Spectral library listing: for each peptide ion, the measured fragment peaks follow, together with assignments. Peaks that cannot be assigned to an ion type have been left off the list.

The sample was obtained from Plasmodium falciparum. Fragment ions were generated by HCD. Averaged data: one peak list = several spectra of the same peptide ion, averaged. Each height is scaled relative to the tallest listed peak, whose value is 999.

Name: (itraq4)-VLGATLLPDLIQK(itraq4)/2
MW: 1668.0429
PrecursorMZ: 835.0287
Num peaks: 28
129.066 37 internal GA
145.108 282 intact tag
185.092 84 internal PD-28
213.087 344 internal PD
216.182 46 a1
244.177 109 b1
291.215 940 y1
326.171 102 internal LPD
357.262 68 b2
401.263 267 y2-18
402.246 566 y2-17
414.283 326 b3
419.273 161 y2
457.326 79 a4
485.320 502 b4
532.357 307 y3
558.375 38 a5
568.357 895 b5-18
584.354 63 y9-17^2
586.368 420 b5
645.442 400 y4
671.461 42 a6
681.442 467 b6-18
699.454 199 b6
760.465 52 y5
812.541 204 b7
857.521 999 y6
970.608 155 y7
Confidence: 0.99

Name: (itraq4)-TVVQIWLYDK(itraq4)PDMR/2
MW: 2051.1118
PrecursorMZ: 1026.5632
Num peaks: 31
136.076 181 immonium Y
145.109 182 intact tag
158.092 45 y1-17
159.091 45 immonium W
175.119 138 y1
185.092 25 internal PD-28
213.087 28 internal PD
218.161 122 a1
228.133 37 internal VQ
246.157 162 b1
288.148 29 y2-18
289.133 102 y2-17
306.159 404 y2
345.226 184 b2
370.256 28 internal K(itraq4)P
388.230 29 internal DK(itraq4)
416.299 202 a3
421.186 32 y3
485.283 28 internal DK(itraq4)P
518.237 109 y4
544.359 96 a4
551.295 27 internal YDK(itraq4)
554.342 45 b4-18
572.352 999 b4
657.438 50 a5
685.435 309 b5
790.436 539 y5
871.514 40 b6
905.465 52 y6
984.599 27 b7
1068.524 30 y7
Confidence: 0.99

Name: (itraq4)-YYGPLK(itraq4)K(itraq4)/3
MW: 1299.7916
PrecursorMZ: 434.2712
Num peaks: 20
136.076 106 immonium Y
145.109 138 intact tag
274.188 16 y1-17
280.178 24 a1
282.209 32 y2^2
291.215 410 y1
308.172 31 b1
338.752 34 y3^2
387.278 438 y4^2
415.789 885 y5^2
483.342 17 internal PLK(itraq4)
497.320 999 y6^2
505.800 40 b6^2
528.257 51 b3
540.363 77 internal GPLK(itraq4)
563.412 195 y2
676.496 58 y3
773.549 77 y4
830.571 210 y5
993.633 15 y6
Confidence: 0.99

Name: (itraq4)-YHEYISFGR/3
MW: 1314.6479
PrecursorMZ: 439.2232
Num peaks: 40
110.072 297 immonium H
136.076 999 immonium Y
145.109 327 intact tag
157.109 20 y1-18
158.093 207 y1-17
173.129 22 internal IS-28
175.120 347 y1
177.103 16 internal FG-28
183.114 18 internal IS-18
201.124 51 internal IS
205.098 25 internal FG
207.114 294 internal SF-28
215.115 203 y2-17
223.121 145 b2^2
232.142 124 y2
235.109 76 internal SF
239.115 17 internal HE-28
249.100 66 internal HE-18
249.161 66 internal YI-28
265.120 45 internal EY-28
267.110 45 internal HE
277.156 20 internal YI
280.180 34 a1
287.642 166 b3^2
292.131 26 internal SFG
293.116 13 internal EY
308.175 113 b1
362.184 78 y3-17
369.174 43 b4^2
379.211 117 y3
417.239 57 a2
445.234 187 b2
448.234 22 y4-18
449.216 40 y4-17
466.244 534 y4
546.283 29 a3
561.318 15 y5-18
574.278 144 b3
579.329 143 y5
742.393 36 y6
Confidence: 0.99

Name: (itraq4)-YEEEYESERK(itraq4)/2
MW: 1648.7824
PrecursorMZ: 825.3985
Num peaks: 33
129.112 60 immonium R
145.109 966 intact tag
280.177 138 a1
291.214 348 y1
308.170 286 b1
409.219 111 a2
437.214 369 b2
447.313 309 y2
478.251 96 y6^2
538.262 91 a3
576.358 95 y3
646.366 113 y4-17
663.389 563 y4
671.812 105 y9^2
677.289 63 b4-18
680.294 123 b9^2
792.432 463 y5
816.391 752 parent-18^2
858.361 227 b5
938.469 115 y6-17
955.495 999 y6
987.405 272 b6
1066.534 112 y7-18
1074.442 92 b7
1084.539 685 y7
1195.570 121 y8-18
1196.552 79 y8-17
1203.476 131 b8
1213.581 706 y8
1324.610 107 y9-18
1325.596 92 y9-17
1342.621 926 y9
1359.577 136 b9
Confidence: 0.99

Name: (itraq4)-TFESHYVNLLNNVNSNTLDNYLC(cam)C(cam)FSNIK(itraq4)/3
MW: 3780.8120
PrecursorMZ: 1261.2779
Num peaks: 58
110.072 168 immonium H
133.044 51 immonium C(cam)
136.076 319 immonium Y
145.109 182 intact tag
184.073 77 internal NS-18
186.124 55 internal VN-28
197.129 68 internal TL-18
198.088 50 internal NT-18
200.141 106 internal NL-28
201.124 78 internal LD-28
202.083 132 internal NS
214.120 123 internal VN
215.140 76 internal TL
216.099 109 internal NT
228.135 154 internal NL
229.094 197 internal NN
229.120 87 internal LD
230.078 108 internal DN
246.158 91 b1
250.120 51 internal NY-28
278.114 60 internal NY
291.216 999 y1
303.132 43 internal SNT
321.070 60 internal C(cam)C(cam)
328.164 92 internal NNV
341.220 45 internal NLL
342.179 68 internal LNN
343.163 53 internal LDN
373.685 223 b5^2
393.142 59 internal DNY
404.301 306 y2
455.218 270 b6^2
494.275 45 a3
501.319 47 y3-17
504.752 143 b7^2
518.345 183 y3
522.271 205 b3
561.773 581 b8^2
591.293 143 b4-18
605.377 287 y4
609.305 263 b4
618.316 332 b9^2
674.859 55 b10^2
718.368 211 a5
728.353 200 b5-18
731.881 83 b11^2
746.364 367 b5
752.446 122 y5
780.386 46 b12-17^2
788.900 54 b12^2
881.434 113 a6
909.427 293 b6
912.480 146 y6
1008.495 201 b7
1072.507 177 y7
1122.540 188 b8
1185.593 95 y8
1235.625 111 b9
Confidence: 0.98